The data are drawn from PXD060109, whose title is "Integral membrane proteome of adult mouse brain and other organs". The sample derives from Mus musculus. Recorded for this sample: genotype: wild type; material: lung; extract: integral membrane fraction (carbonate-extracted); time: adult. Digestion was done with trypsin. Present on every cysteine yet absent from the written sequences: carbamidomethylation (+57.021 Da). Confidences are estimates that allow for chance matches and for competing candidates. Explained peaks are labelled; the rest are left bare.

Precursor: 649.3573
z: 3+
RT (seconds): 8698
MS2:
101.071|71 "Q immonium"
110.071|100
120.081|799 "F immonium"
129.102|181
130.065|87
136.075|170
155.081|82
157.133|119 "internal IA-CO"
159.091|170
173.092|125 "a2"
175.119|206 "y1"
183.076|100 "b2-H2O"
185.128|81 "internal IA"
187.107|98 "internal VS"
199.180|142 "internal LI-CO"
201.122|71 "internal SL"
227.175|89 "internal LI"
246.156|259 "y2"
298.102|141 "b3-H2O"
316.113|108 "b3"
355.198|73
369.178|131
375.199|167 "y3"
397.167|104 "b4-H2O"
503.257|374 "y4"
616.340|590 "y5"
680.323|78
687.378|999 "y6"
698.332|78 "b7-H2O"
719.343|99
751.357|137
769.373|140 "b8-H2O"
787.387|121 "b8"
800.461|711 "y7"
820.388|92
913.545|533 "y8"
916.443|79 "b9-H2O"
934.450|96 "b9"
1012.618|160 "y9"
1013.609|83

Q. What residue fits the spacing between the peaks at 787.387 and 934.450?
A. The gap comes to 147.063. The residue that fits is phenylalanine (F), residue mass 147.068.

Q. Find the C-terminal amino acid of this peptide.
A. That is arginine (R).

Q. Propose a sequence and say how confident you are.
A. EADVSLTAFVLIALQEAR (prob. 99%)

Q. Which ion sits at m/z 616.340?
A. m/z: 616.340 | Ion: y5 | Description: the last 5 residues (LQEAR), charge 1+

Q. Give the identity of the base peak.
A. What appears at m/z 687.378 is y6, namely the last 6 residues (ALQEAR), charge 1+.